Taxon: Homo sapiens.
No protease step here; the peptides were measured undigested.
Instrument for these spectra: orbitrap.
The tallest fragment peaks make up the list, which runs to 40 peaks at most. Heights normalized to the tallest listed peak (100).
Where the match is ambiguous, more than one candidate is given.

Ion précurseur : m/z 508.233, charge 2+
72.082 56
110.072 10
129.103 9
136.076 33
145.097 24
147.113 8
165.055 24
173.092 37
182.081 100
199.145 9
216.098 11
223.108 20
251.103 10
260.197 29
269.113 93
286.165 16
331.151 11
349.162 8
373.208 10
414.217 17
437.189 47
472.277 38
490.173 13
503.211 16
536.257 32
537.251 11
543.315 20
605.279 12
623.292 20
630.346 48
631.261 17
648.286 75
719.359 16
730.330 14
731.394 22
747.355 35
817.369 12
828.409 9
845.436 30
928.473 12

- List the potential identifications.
    NPHNGQVSY, probability 99%

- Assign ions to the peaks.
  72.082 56 imm(V)
110.072 10 imm(H)
129.103 9 ?
136.076 33 imm(Y)
145.097 24 ?
147.113 8 ?
165.055 24 ?
173.092 37 ?
182.081 100 y1
199.145 9 ?
216.098 11 ?
223.108 20 ?
251.103 10 y2-H2O
260.197 29 ?
269.113 93 y2
286.165 16 ?
331.151 11 b3-H2O
349.162 8 b3
373.208 10 ?
414.217 17 ?
437.189 47 HNGQ internal
472.277 38 ?
490.173 13 ?
503.211 16 ?
536.257 32 ?
537.251 11 ?
543.315 20 ?
605.279 12 ?
623.292 20 ?
630.346 48 ?
631.261 17 b6-NH3
648.286 75 b6
719.359 16 a7
730.330 14 b7-NH3
731.394 22 ?
747.355 35 b7
817.369 12 ?
828.409 9 ?
845.436 30 ?
928.473 12 ?

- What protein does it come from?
  Dolichyl-diphosphooligosaccharide--protein glycosyltransferase subunit TUSC3 (TUSC3, Q13454), residues 260 to 268.

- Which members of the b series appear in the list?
  b3, b6 and b7.

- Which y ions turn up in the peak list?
  y1 and y2.